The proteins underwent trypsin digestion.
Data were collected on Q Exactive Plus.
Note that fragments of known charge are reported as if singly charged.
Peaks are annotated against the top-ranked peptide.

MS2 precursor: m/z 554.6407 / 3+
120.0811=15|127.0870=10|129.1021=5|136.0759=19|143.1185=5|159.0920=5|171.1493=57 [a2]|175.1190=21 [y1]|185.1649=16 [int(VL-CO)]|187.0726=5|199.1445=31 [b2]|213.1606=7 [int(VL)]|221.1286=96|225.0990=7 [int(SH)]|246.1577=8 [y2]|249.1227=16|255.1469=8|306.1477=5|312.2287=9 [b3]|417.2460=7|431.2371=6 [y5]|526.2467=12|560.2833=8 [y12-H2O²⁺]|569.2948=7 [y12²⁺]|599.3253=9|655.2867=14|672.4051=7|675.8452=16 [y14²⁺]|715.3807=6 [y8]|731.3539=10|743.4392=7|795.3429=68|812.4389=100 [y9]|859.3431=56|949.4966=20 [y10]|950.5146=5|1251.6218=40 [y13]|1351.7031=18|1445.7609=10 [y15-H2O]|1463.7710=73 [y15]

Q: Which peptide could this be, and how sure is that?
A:
* VVLVNTSHPGNIGGAAR (prob. 0.99)